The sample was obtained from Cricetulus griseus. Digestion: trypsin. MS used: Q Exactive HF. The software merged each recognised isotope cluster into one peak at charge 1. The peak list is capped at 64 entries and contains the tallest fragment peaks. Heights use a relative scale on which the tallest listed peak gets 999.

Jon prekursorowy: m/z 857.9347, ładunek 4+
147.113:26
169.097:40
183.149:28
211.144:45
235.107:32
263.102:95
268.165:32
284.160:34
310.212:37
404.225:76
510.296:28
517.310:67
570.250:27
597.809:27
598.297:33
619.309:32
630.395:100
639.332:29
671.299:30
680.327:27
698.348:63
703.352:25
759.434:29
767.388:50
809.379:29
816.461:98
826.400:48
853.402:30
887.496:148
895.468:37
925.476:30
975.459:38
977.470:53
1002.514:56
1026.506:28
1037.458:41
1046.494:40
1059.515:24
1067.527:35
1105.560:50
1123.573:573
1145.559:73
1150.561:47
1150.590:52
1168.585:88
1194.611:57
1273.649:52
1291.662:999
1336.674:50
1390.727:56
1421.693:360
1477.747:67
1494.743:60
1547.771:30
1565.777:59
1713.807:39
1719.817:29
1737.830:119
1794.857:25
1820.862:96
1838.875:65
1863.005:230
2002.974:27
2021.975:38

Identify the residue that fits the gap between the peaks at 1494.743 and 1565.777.
The residue mass of alanine (A) is 71.037, which matches the gap of 71.034.

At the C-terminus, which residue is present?
It is lysine (K).

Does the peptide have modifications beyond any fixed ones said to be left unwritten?
Modifications to report: none.

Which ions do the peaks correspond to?
  147.113 y1
  698.348 y6
  826.400 y7
  925.476 y8
  1123.573 y10
  1194.611 y11
  597.809 y11 2+
  1291.662 y12
  1390.727 y13
  211.144 b2
  310.212 b3
  510.296 b5
  639.332 b6
  767.388 b7
  1067.527 b10
  1168.585 b11
  1336.674 b13
  1494.743 b15
  1565.777 b16
  1737.830 b18
  1838.875 b19
  809.379 y7-NH3
  1105.560 y10-H2O
  1273.649 y12-H2O
  1150.561 b11-H2O
  703.352 b14-H2O 2+
  1547.771 b16-H2O
  1719.817 b18-H2O
  1820.862 b19-H2O
  2021.975 b21-NH3
  183.149 a2
  169.097 int PA
  268.165 int PVA
  284.160 int SVP

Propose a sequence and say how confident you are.
LPVAEEQKGDTPASAAGDTLSVPAPTVQHEDAVK
Confidence in the match: 99%
Could also be: -

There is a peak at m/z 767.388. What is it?
Identity of m/z 767.388: b7 - the first 7 residues (LPVAEEQ), charge 1+.

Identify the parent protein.
MICOS complex subunit MIC60 (Immt, A0A9J7JX72), residues 123 to 156.

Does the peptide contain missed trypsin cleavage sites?
1 left uncut: after K8.

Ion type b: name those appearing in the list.
b2, b3, b5, b6, b7, b10, b11, b13, b15, b16, b18 and b19.